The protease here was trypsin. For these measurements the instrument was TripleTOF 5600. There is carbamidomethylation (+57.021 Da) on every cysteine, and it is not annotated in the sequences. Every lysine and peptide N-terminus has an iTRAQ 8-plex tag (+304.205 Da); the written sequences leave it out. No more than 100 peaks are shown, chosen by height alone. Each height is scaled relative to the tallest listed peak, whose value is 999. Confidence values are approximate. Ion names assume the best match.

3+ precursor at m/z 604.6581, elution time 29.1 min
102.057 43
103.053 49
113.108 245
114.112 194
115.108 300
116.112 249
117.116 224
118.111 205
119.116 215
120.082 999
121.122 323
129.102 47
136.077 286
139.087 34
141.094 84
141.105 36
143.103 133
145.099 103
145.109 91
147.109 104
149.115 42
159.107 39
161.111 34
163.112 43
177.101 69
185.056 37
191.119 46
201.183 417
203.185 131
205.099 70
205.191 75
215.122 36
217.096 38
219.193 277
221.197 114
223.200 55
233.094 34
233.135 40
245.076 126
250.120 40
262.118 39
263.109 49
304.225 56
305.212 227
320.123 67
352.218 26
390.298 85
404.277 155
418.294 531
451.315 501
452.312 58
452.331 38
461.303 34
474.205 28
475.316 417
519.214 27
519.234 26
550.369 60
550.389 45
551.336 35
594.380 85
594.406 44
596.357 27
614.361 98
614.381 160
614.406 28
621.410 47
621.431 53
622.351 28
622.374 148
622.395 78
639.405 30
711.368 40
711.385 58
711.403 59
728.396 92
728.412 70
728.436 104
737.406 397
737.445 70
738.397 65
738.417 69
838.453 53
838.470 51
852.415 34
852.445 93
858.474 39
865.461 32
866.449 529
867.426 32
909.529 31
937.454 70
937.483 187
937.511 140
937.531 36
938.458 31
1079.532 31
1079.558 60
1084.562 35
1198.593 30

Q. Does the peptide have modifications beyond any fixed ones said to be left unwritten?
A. No.

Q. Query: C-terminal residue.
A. Lysine (K).

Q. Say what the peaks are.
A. y1+ +K = 451.315; y2+ +Y = 614.381; y3+ +N = 728.436; b1+ +L = 418.294; b2+ +G = 475.316; b3+ +F = 622.395; b4+ +D = 737.406; b5+ +E = 866.449; b6+ +A = 937.483; b7+ +F = 1084.562; b8+ +N = 1198.593; y3-NH3+ = 711.403; y4-NH3+ = 858.474; a1+ = 390.298; a3+ = 594.380; a5+ = 838.453; int(GFD) = 320.123; imm(Y) = 136.077; tag ion = 305.212; reporter = 113.108; reporter = 114.112; reporter = 115.108; reporter = 116.112; reporter = 117.116; reporter = 118.111; reporter = 119.116; reporter = 121.122

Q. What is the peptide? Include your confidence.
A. LGFDEAFNYK, probability 99%

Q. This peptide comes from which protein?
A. Enoyl reductase (ER) domain-containing protein (Ahy_A02g009977, A0A445EIY9), residues 194 to 203; it is shared, with other genes numbering 3.

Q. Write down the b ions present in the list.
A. b1, b2, b3, b4, b5, b6, b7 and b8.

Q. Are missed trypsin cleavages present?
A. No.